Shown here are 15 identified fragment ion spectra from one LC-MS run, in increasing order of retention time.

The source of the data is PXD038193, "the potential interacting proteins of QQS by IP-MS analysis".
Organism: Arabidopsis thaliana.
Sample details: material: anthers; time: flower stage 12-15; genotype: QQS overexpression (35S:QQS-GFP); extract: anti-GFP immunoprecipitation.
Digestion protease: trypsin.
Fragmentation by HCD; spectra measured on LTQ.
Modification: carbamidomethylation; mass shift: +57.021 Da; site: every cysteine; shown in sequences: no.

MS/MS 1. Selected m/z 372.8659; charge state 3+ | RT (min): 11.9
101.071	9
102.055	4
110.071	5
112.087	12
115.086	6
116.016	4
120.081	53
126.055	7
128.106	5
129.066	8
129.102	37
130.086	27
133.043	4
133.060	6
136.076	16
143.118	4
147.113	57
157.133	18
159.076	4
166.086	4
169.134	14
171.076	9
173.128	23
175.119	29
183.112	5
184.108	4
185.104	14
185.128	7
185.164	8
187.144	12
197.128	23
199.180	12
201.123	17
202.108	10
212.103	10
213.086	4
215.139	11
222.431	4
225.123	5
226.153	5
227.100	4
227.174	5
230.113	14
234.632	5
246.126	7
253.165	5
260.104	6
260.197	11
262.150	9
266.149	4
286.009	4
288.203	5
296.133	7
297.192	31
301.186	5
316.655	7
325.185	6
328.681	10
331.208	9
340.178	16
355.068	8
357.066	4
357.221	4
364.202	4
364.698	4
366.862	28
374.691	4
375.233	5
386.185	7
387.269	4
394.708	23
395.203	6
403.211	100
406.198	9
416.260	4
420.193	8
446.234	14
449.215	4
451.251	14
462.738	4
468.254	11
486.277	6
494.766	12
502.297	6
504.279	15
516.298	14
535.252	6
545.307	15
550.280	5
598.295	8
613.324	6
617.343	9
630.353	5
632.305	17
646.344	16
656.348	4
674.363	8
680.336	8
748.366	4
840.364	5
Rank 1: QSLRPDCIK
Confidence in the match: confident
Peaks accounted for:
ion	m/z
a1	101.071
imm. R-NH3	112.087
y1-H2O	129.102
y1-NH3	130.086
imm. C(cam)	133.043
y1	147.113
b4-NH3²⁺	234.632
y2	260.197
a3	301.186
y5²⁺	316.655
b6-H2O²⁺	340.178
internal SLR	357.221
precursor-H2O³⁺	366.862
y6²⁺	394.708
b7-H2O²⁺	420.193
y7²⁺	451.251
b4-NH3	468.254
y8²⁺	494.766
y4	535.252
y5	632.305
b6-NH3	680.336
b7-NH3	840.364

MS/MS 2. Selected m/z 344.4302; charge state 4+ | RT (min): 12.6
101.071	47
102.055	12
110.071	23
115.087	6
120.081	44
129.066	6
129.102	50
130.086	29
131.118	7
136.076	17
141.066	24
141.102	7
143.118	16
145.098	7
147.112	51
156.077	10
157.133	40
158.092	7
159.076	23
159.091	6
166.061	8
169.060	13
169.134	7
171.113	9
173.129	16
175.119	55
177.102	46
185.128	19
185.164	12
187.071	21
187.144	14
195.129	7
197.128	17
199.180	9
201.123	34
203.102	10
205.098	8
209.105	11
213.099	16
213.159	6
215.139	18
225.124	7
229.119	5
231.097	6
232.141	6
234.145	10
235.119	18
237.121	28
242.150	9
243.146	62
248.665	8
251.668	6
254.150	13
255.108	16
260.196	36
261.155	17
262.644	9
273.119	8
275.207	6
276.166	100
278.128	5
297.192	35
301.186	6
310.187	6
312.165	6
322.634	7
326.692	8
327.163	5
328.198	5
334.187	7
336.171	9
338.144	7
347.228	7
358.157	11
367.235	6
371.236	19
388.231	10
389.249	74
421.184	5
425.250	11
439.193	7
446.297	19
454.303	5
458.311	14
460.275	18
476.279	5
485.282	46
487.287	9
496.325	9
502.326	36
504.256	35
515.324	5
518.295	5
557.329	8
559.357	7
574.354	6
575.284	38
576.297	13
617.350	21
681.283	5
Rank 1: TAHEIDDPHVIK
Confidence in the match: fairly confident
Peaks accounted for:
ion	m/z
imm. E	102.055
imm. H	110.071
y1-H2O	129.102
y1-NH3	130.086
a2	145.098
y1	147.112
y4²⁺	248.665
y2	260.196
y5²⁺	297.192
b4-H2O	421.184
b4	439.193
y4	496.325

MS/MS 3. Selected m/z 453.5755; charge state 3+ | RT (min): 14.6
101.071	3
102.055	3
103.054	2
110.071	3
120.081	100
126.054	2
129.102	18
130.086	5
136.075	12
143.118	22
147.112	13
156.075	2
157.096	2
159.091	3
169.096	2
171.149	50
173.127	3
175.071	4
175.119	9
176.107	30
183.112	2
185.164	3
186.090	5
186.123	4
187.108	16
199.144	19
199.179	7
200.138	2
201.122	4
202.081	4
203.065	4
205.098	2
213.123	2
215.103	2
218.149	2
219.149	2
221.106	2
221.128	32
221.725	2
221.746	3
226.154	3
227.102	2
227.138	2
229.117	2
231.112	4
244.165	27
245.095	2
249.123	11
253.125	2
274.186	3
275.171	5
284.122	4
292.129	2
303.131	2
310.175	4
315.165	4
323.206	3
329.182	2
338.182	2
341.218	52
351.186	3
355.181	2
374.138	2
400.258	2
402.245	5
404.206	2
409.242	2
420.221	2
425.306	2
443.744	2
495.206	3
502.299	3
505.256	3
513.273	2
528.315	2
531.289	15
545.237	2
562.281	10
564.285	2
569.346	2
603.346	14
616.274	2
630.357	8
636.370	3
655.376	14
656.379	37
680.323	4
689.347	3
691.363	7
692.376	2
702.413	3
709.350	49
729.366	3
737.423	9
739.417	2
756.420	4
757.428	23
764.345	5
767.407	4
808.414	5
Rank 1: GKPM(ox)EGIVEQVR
Confidence in the match: fairly confident
Peaks accounted for:
ion	m/z
imm. Q	101.071
imm. E	102.055
b2-NH3	169.096
y1	175.119
b2	186.123
y2	274.186
y3	402.245
y4-H2O	513.273
y4	531.289
b6	616.274
y5	630.357
b7	729.366

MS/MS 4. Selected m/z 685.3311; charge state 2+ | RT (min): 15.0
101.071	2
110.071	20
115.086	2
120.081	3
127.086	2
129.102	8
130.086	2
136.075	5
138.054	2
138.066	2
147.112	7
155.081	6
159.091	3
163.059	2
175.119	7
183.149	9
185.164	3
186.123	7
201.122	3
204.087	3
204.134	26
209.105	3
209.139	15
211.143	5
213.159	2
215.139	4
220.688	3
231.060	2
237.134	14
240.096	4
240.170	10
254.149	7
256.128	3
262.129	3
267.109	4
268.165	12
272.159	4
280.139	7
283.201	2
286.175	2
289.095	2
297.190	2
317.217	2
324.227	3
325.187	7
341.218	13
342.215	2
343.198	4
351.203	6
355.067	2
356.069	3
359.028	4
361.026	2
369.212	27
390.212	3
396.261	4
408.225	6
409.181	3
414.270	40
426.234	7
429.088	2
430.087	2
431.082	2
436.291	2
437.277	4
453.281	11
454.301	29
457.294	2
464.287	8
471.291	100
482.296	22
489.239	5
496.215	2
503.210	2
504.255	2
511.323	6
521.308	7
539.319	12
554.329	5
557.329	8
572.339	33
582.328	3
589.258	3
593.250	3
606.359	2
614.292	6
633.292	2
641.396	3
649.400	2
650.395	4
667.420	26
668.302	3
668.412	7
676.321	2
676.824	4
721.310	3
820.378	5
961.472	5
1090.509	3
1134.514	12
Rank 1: AAHESIQENWGK
Confidence in the match: fairly confident
Peaks accounted for:
ion	m/z
imm. Q	101.071
imm. H	110.071
a2	115.086
y1-H2O	129.102
y1-NH3	130.086
y1	147.112
imm. W	159.091
y2-H2O	186.123
y2	204.134
b3-H2O	262.129
b3	280.139
y3	390.212
b4	409.181
b5	496.215
y4	504.255
y10²⁺	614.292
y5	633.292
precursor-H2O²⁺	676.321
y8	961.472
y9	1090.509

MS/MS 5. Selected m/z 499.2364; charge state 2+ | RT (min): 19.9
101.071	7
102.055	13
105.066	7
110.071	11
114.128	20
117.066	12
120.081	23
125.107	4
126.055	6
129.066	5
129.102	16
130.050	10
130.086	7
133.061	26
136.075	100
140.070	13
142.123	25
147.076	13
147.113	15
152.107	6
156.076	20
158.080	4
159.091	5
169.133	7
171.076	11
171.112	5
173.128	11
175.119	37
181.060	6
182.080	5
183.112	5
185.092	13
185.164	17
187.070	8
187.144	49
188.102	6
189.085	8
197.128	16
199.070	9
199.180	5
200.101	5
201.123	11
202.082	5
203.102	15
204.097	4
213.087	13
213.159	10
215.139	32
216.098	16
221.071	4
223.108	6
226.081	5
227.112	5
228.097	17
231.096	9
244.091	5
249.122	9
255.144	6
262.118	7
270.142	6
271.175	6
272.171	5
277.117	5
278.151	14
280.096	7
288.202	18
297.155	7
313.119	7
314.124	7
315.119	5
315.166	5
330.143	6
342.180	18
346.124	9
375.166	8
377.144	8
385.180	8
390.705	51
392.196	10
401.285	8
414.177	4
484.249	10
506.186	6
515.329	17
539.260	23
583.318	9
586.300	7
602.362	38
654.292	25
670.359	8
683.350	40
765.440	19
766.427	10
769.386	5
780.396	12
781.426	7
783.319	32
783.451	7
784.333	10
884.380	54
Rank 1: ITEDFNMK
Confidence in the match: confident
Peaks accounted for:
ion	m/z
imm. E	102.055
imm. F	120.081
y1-H2O	129.102
y1-NH3	130.086
y1	147.113
a2	187.144
b2-H2O	197.128
b2	215.139
y2	278.151
internal TED	346.124
y3-NH3	375.166
internal DFN	377.144
y3	392.196
internal EDFN	506.186
y4	539.260
y5	654.292
y6	783.319
y7	884.380

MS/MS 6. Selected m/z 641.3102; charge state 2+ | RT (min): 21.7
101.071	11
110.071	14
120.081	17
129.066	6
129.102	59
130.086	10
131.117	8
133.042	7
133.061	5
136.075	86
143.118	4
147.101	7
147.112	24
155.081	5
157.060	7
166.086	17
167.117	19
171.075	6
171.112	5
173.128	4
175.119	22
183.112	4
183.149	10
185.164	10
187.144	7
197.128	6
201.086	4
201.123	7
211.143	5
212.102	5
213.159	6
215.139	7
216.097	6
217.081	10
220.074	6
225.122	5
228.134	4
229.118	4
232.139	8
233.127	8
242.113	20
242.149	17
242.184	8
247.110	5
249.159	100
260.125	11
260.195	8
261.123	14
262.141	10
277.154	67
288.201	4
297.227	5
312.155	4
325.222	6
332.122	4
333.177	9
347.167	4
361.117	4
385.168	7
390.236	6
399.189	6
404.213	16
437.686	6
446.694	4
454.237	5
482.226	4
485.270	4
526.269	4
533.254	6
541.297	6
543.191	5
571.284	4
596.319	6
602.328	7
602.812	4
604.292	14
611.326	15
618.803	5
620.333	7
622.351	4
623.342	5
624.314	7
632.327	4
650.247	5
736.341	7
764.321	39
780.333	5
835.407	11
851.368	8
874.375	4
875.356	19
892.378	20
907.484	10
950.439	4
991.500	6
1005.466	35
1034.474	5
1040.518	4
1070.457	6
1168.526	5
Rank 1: LYLQCAEAADK
Confidence in the match: confident
Peaks accounted for:
ion	m/z
imm. Q	101.071
y1-H2O	129.102
y1-NH3	130.086
imm. C(cam)	133.042
imm. Y	136.075
y1	147.112
internal AE	201.086
internal LQ	242.149
a2	249.159
y2	262.141
b2	277.154
y3	333.177
internal CAE	361.117
b3	390.236
y4	404.213
y8-H2O²⁺	437.686
y8²⁺	446.694
y5	533.254
y6	604.292
y7	764.321
y8-H2O	874.375
y8-NH3	875.356
y8	892.378
y9	1005.466
y10	1168.526

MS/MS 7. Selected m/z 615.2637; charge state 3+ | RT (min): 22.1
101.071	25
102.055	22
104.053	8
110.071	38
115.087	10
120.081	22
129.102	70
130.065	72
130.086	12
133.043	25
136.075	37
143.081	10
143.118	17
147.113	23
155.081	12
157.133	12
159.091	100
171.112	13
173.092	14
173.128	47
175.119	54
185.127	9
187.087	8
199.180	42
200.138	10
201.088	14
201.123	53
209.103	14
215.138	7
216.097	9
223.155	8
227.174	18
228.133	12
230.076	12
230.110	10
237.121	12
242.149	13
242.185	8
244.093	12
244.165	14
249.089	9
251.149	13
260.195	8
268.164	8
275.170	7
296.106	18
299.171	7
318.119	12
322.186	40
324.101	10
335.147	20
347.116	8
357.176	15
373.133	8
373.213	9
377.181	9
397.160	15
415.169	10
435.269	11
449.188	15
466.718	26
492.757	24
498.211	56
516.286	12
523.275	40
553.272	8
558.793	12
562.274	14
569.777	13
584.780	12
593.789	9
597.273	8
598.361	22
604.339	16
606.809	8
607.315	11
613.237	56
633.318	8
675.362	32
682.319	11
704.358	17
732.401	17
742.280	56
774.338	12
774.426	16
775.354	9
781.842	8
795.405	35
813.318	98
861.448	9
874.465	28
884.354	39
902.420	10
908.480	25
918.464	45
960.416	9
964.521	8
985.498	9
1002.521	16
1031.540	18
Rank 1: IKNEECWAAEDYCR
Confidence in the match: confident
Peaks accounted for:
ion	m/z
imm. E	102.055
imm. C(cam)	133.043
imm. Y	136.075
imm. W	159.091
y1	175.119
b2	242.185
y2-NH3	318.119
y2	335.147
internal NEE	373.133
y3	498.211
y4	613.237
y5	742.280
b6	774.338
y6	813.318
y7	884.354
b7	960.416

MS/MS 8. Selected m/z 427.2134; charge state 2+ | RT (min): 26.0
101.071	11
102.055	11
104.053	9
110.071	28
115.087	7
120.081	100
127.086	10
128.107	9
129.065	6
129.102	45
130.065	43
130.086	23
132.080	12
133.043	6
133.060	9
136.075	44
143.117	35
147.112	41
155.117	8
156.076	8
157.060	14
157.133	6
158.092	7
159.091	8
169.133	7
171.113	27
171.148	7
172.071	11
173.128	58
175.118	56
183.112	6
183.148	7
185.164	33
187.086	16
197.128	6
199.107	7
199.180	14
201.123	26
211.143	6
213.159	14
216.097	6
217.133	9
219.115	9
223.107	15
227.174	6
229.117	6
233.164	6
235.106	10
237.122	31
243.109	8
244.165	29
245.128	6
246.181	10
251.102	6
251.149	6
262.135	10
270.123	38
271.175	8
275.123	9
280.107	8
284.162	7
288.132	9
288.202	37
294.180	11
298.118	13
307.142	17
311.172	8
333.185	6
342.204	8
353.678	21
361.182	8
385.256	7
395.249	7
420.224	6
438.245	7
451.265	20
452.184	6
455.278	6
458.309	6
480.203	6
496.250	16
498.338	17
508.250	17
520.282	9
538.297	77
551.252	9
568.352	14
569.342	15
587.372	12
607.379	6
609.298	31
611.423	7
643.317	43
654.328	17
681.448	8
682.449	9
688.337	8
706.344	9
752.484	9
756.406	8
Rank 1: FPTFADR
Confidence in the match: fairly confident
Peaks accounted for:
ion	m/z
imm. F	120.081
y1-NH3	158.092
y1	175.118
a2	217.133
b2	245.128
y6²⁺	353.678
y3	361.182
y4	508.250
y5	609.298
y6-H2O	688.337
y6	706.344

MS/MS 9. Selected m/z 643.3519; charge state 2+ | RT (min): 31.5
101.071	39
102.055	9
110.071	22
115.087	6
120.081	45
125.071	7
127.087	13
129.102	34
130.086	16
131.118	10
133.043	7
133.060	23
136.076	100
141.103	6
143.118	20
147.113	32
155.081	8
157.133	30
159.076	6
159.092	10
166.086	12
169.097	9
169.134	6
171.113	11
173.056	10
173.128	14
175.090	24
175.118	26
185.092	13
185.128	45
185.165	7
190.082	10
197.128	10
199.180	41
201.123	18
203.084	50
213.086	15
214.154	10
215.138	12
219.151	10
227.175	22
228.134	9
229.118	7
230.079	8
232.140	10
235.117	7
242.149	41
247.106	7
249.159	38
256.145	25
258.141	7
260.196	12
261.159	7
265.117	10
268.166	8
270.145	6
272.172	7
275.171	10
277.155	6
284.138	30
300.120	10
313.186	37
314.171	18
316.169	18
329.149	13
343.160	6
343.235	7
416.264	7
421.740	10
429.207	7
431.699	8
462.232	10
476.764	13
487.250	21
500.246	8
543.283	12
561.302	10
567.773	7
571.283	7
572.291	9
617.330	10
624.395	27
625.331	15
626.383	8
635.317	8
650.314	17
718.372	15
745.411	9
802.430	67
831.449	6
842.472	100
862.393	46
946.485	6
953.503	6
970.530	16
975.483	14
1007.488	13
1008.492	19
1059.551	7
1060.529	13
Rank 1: AMIQPALVTEGR
Confidence in the match: confident
Peaks accounted for:
ion	m/z
imm. Q	101.071
imm. E	102.055
a2	175.090
y1	175.118
b2	203.084
y2	232.140
b3	316.169
y8²⁺	421.740
y4	462.232
y9-H2O²⁺	476.764
y5-H2O	543.283
y5	561.302
y8	842.472
y9-NH3	953.503
y9	970.530

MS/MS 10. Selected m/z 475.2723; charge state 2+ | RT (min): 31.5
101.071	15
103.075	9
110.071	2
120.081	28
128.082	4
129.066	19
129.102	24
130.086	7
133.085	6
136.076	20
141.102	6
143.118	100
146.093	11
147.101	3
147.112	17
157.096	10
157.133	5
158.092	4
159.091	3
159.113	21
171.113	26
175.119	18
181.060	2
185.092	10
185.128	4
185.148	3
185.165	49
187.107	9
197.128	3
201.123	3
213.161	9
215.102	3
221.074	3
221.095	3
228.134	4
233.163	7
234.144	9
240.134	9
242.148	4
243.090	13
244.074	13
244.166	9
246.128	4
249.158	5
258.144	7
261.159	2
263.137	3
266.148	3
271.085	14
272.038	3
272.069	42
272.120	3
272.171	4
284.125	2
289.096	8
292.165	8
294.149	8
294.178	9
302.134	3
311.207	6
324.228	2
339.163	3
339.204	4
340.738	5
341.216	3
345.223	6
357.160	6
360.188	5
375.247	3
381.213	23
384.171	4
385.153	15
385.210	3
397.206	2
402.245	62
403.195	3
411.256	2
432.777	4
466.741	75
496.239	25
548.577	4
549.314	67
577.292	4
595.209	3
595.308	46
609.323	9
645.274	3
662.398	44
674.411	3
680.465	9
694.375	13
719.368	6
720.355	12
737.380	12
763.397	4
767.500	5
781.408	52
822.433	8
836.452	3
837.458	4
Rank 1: LVQLDFSK
Confidence in the match: confident
Peaks accounted for:
ion	m/z
imm. Q	101.071
imm. F	120.081
y1-H2O	129.102
y1-NH3	130.086
y1	147.112
a2	185.165
b2	213.161
y2	234.144
b3	341.216
y6-H2O²⁺	360.188
y3	381.213
y4	496.239
y5	609.323
y6-H2O	719.368
y6-NH3	720.355
y6	737.380
y7	836.452
Probable co-eluting peptide: QCLFGGLR (2+, m/z 475.75): y1 175.119, b2 289.096, y3 345.223, y4 402.245, y5 549.314, y6 662.398, y7 822.433

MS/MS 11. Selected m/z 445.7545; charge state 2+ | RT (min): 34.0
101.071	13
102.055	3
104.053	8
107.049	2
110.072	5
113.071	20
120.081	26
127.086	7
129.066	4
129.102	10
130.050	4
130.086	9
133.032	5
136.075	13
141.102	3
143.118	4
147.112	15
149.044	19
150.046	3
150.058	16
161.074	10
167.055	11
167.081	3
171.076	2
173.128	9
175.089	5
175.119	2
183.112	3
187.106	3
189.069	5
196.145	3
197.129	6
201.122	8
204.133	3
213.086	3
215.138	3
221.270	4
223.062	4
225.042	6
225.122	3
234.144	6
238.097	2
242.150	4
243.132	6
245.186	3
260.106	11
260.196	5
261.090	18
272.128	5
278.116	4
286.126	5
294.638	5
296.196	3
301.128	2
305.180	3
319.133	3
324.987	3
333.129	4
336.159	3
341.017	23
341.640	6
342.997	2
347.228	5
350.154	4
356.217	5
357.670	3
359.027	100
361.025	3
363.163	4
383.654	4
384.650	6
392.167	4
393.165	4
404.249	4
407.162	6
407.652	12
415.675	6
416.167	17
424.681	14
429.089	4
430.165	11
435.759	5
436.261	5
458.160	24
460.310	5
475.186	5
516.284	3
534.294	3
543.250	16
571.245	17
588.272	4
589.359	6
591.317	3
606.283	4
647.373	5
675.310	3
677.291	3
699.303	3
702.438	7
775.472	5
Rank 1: GMLEIISK
Confidence in the match: fairly confident
Peaks accounted for:
ion	m/z
imm. E	102.055
imm. M	104.053
y1-H2O	129.102
y1-NH3	130.086
y1	147.112
a2	161.074
b2	189.069
y2	234.144
y3	347.228
y4	460.310
y5	589.359
y6	702.438

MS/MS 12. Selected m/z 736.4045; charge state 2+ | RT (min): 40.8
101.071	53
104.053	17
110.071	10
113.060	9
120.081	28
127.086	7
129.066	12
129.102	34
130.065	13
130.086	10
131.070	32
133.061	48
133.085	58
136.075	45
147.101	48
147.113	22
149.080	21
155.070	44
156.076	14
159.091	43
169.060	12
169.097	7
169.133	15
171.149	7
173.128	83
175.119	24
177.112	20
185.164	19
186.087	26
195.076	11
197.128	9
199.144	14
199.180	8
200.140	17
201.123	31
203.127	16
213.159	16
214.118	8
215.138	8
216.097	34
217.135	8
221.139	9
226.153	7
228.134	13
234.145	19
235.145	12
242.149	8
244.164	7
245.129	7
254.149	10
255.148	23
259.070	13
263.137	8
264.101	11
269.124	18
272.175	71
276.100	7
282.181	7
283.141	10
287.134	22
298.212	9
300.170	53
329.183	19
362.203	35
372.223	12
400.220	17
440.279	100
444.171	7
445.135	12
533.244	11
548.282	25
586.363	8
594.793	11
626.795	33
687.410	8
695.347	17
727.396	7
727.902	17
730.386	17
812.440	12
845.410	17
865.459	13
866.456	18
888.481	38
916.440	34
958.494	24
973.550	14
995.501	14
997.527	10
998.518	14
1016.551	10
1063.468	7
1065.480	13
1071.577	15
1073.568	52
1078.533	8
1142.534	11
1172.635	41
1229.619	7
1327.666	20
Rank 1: WLVGGASNTGGAILR
Confidence in the match: confident
Peaks accounted for:
ion	m/z
imm. W	159.091
y1	175.119
a2	272.175
b2	300.170
y6	586.363
y7	687.410
precursor-H2O²⁺	727.396
y9	888.481
y11	1016.551
y12	1073.568
y13	1172.635
Probable co-eluting peptide: SIQM(ox)EGLFWGASK (2+, m/z 735.36): y1 147.113, b2 201.123, y2 234.145, b3 329.183, y4 362.203, y5 548.282, y6 695.347, y8 865.459

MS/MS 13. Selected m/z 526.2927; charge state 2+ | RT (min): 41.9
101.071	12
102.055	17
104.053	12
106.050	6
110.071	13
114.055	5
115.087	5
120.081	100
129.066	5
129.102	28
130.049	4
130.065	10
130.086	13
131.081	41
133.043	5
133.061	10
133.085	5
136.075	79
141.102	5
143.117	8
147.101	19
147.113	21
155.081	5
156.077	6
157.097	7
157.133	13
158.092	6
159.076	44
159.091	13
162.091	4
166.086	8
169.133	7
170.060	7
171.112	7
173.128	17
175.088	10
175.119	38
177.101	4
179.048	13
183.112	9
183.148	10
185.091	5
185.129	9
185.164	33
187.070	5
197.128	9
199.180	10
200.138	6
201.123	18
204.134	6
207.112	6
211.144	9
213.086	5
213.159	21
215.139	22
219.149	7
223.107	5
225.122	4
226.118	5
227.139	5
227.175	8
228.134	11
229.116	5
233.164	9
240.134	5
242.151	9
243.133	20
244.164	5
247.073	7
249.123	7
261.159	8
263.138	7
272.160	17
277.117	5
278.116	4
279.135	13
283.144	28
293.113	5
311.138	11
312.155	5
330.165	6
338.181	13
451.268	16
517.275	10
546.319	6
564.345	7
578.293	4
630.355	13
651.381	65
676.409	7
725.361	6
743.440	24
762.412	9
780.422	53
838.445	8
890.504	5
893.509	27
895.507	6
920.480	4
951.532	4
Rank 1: SALESLLYR
Confidence in the match: confident
Peaks accounted for:
ion	m/z
imm. E	102.055
a2	131.081
imm. Y	136.075
y1-NH3	158.092
b2	159.076
y1	175.119
a3	244.164
b3	272.160
internal LES-H2O	312.155
internal LES	330.165
y2	338.181
y3	451.268
y4	564.345
y5	651.381
y6-H2O	762.412
y6	780.422
y7	893.509

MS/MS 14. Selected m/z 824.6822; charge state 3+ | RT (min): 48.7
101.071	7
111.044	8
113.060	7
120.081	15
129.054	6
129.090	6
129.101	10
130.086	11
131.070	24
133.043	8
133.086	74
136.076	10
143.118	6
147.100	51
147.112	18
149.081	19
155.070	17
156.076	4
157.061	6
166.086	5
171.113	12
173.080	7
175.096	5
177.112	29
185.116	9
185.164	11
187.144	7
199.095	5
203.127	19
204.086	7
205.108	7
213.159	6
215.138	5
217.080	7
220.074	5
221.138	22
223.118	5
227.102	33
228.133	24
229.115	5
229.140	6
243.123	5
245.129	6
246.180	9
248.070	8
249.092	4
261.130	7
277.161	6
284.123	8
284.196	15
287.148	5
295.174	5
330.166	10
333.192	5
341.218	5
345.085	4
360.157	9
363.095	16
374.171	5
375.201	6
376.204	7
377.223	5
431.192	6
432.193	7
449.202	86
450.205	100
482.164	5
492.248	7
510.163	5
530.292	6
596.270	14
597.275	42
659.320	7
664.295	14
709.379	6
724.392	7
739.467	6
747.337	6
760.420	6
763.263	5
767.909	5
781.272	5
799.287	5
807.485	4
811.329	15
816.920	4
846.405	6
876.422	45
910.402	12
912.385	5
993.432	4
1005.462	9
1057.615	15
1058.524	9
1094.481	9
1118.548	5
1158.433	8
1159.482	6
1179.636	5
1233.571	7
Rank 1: CSDFSTTIDSSLTM(ox)VM(ox)GDDMVK
Confidence in the match: fairly confident
Peaks accounted for:
ion	m/z
imm. F	120.081
y1-H2O	129.101
y1-NH3	130.086
a1	133.043
y1	147.112
a2	220.074
y2	246.180
b2	248.070
b3-H2O	345.085
b3	363.095
y3	377.223
y4	492.248
b4	510.163
y6	664.295
y7-CH4SO	747.337
b7-H2O	781.272
b7	799.287
y7	811.329
y8-CH4SO	846.405
y8	910.402
y9-CH4SO	993.432
y10-CH4SO	1094.481

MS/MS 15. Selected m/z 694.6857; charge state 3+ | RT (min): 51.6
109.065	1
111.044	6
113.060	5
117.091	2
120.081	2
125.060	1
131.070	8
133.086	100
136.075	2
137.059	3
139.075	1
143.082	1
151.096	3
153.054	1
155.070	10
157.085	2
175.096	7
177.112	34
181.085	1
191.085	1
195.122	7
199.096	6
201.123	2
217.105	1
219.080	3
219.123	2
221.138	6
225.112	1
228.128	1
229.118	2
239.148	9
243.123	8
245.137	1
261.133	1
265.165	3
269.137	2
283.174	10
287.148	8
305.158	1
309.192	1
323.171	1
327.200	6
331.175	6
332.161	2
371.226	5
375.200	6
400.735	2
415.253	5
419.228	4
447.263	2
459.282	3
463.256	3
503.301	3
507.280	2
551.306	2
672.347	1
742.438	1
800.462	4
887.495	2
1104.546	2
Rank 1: SMLVASEFIGCSPSLSGAIR
Confidence in the match: fairly confident
Peaks accounted for:
ion	m/z
imm. F	120.081
a2	191.085
b2	219.080
b3	332.161
y8²⁺	400.735
y8	800.462
y9	887.495
y11	1104.546